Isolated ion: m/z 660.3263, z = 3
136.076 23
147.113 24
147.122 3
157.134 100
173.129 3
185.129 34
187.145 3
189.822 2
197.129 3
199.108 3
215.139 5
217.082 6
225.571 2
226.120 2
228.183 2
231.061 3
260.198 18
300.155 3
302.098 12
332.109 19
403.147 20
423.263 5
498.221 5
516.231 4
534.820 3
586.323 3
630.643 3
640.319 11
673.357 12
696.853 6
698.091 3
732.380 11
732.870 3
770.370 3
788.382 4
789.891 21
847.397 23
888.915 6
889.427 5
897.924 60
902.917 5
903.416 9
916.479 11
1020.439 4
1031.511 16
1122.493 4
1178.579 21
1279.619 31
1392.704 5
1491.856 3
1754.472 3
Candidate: ALTDDALTFDKDSYYIK
ID confidence: high, 99%
Modified residues: none; Calculated monoisotopic mass: 1977.9571 Da; Precursor mass error: -0.0 ppm; Explained intensity: 90%; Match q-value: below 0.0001; Neutral mass: 1977.957 Da; Order not shown by the fragments: A1-L2
Ions assigned: {"147.113": "y1", "260.198": "y2", "423.263": "y3", "586.323": "y4", "673.357": "y5", "788.382": "y6", "916.479": "y7", "1031.511": "y8", "1178.579": "y9", "1279.619": "y10", "640.319": "y10++", "1392.704": "y11", "696.853": "y11++", "732.380": "y12++", "789.891": "y13++", "847.397": "y14++", "897.924": "y15++", "185.129": "b2", "516.231": "b5", "770.370": "y6-H2O", "888.915": "y15-H2O++", "889.427": "y15-NH3++", "498.221": "b5-H2O", "157.134": "a2", "187.145": "int LT-CO", "197.129": "int LT-H2O", "215.139": "int LT", "217.082": "int TD", "231.061": "int DD", "300.155": "int DAL", "302.098": "int DDA", "332.109": "int TDD", "403.147": "int TDDA", "136.076": "immonium Y"}

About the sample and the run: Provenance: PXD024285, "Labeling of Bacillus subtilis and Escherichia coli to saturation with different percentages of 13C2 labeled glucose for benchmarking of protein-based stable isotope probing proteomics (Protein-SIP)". The study covers Escherichia coli and Bacillus subtilis subsp. subtilis 6051-HGW. Recorded for this sample: strain: ATCC 6051; material: cells; medium: Bacillus minimal medium with glucose; treatment: glucose-2-13C labeling; dose: 0% 13C2 glucose (natural abundance). The digest was prepared with trypsin. Instrument: Q Exactive Plus (fragmentation by HCD).